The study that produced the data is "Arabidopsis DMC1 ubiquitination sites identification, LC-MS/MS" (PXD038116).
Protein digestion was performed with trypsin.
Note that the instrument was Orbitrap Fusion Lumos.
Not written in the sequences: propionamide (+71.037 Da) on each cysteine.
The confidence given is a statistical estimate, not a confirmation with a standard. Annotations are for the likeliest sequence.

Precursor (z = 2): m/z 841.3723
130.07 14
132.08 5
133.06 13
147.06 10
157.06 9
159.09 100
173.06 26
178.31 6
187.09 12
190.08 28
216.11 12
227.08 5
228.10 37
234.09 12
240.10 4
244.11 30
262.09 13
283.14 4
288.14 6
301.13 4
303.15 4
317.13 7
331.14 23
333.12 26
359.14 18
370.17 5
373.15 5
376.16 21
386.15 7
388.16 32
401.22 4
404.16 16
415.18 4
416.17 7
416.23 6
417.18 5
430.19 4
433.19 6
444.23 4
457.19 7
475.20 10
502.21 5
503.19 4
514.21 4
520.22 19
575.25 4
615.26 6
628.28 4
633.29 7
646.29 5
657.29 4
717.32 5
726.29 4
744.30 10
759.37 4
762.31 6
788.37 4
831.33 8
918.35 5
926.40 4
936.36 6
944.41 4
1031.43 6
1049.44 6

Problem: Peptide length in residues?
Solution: 16 amino acid residues.

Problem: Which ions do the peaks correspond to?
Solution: [(159.09, "Imm-W"), (388.16, "internal-CAAA"), (244.11, "internal-GW"), (190.08, "y2"), (333.12, "b3"), (173.06, "y2-NH3"), (331.14, "internal-SGW"), (376.16, "y3"), (520.22, "y5"), (359.14, "y3-NH3"), (404.16, "b4"), (133.06, "y1"), (262.09, "b2"), (234.09, "a2"), (216.11, "internal-GW-CO"), (475.20, "b5"), (744.30, "b8-H2O"), (317.13, "internal-CAA"), (457.19, "b5-H2O"), (386.15, "b4-H2O"), (762.31, "b8"), (433.19, "y4"), (615.26, "b7-H2O"), (936.36, "b9"), (1031.43, "b10-H2O"), (288.14, "internal-CL"), (1049.44, "b10"), (918.35, "b9-H2O"), (417.18, "internal-ECL"), (502.21, "y5-H2O"), (401.22, "internal-CLI"), (503.19, "y5-NH3"), (301.13, "internal-GWG"), (444.23, "internal-ISGW"), (514.21, "b6-H2O"), (415.18, "y4-H2O")]

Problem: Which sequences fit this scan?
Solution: SCAAAGTECLISGWGN 0.99

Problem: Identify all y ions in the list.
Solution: y1, y2, y3, y4 and y5.

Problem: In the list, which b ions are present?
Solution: b2, b3, b4, b5, b8, b9 and b10.

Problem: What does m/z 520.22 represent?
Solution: The peak at m/z 520.22 is the ion y5, which here means the last 5 residues (SGWGN), charge 1+.